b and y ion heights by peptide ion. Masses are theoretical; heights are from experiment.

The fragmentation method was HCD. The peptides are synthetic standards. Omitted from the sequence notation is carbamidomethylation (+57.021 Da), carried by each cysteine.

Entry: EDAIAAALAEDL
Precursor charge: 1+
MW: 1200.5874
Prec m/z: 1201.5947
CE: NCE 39
ProductMz|INTENSITY %|annotation
132.102|5.0|y1
245.077|39.0|b2
247.129|8.0|y2
316.114|100.0|b3
429.198|21.0|b4
500.235|19.0|b5
571.272|19.0|b6
642.309|8.0|b7

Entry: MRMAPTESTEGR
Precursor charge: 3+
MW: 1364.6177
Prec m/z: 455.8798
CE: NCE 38
ProductMz|INTENSITY %|annotation
175.119|18.0|y1
181.095|7.0|y3++
210.098|6.0|b3++
231.619|7.0|y4++
232.140|47.0|y2
245.617|3.0|b4++
288.149|22.0|b2
294.143|5.0|b5++
344.667|2.0|b6++
361.183|29.0|y3
409.188|1.0|b7++
419.189|22.0|b3
462.231|74.0|y4
490.226|100.0|b4
549.263|69.0|y5
587.279|1.0|b5
678.305|20.0|y6
688.327|14.0|b6
779.353|7.0|y7
817.370|6.0|b7
876.406|2.0|y8

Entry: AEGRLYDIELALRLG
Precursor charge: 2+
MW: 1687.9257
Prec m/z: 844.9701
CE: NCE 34
ProductMz|INTENSITY %|annotation
189.123|8.0|y2
201.087|11.0|b2
414.210|19.0|b4
642.430|18.0|y6
690.357|7.0|b6
744.930|100.0|y13++
750.912|20.0|b13++
771.472|8.0|y7
805.384|61.0|b7
884.556|61.0|y8
918.468|11.0|b8
999.583|8.0|y9
1047.510|26.0|b9
1162.647|17.0|y10
1231.632|11.0|b11
1275.731|14.0|y11

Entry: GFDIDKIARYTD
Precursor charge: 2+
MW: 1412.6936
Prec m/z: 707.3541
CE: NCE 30
ProductMz|INTENSITY %|annotation
134.045|7.0|y1
205.097|27.0|b2
235.092|11.0|y2
320.124|100.0|b3
398.156|4.0|y3
433.208|12.0|b4
433.740|8.0|y7++
491.254|6.0|y8++
508.780|11.0|b9++
547.796|32.0|y9++
548.235|7.0|b5
554.257|20.0|y4
590.311|10.0|b10++
605.309|45.0|y10++
625.294|54.0|y5
640.835|9.0|b11++
676.330|6.0|b6
678.843|19.0|y11++
738.378|62.0|y6
789.414|20.0|b7
866.473|49.0|y7
981.500|80.0|y8
1016.552|6.0|b9
1094.584|15.0|y9
1209.611|17.0|y10

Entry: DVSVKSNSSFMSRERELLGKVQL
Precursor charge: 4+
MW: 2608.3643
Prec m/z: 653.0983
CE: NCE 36
ProductMz|INTENSITY %|annotation
132.102|33.3|y1
215.103|100.0|b2
260.160|29.2|y2
302.135|66.7|b3
616.330|8.3|b6
627.340|4.2|y16+++
665.354|4.2|y17+++
689.349|8.3|b18+++
694.365|54.2|y18+++
708.357|20.8|b19+++
737.063|58.3|y19+++
751.055|20.8|b20+++
770.086|12.5|y20+++
784.078|12.5|b21+++
799.097|37.5|y21+++
997.528|8.3|y17++
1041.044|25.0|y18++
1105.092|4.2|y19++

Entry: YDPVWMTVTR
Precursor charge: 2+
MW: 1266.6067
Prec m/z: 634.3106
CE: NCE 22
ProductMz|INTENSITY %|annotation
279.098|9.0|b2
376.150|3.0|b3
475.219|5.0|b4
476.283|4.0|y4
495.265|100.0|y8++
552.779|3.0|y9++
607.323|9.0|y5
661.298|4.0|b5
792.339|2.0|b6
793.403|22.0|y6
892.471|3.0|y7
989.524|14.0|y8

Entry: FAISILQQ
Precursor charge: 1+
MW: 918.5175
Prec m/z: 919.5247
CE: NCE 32
ProductMz|INTENSITY %|annotation
147.076|26.3|y1
219.113|65.8|b2
275.135|50.0|y2
332.197|71.0|b3
388.219|36.8|y3
419.229|100.0|b4
501.303|7.9|y4
532.313|68.4|b5
588.335|5.3|y5
645.397|13.2|b6
701.419|5.3|y6

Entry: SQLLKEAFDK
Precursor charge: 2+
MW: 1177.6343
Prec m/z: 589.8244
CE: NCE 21
ProductMz|INTENSITY %|annotation
147.113|42.0|y1
216.098|100.0|b2
262.140|21.0|y2
329.182|67.0|b3
442.266|13.0|b4
480.245|12.0|y4
482.279|39.0|y8++
609.288|31.0|y5
699.404|12.0|b6
737.383|53.0|y6
770.441|7.0|b7
850.467|68.0|y7
917.509|24.0|b8
963.551|93.0|y8
1032.536|69.0|b9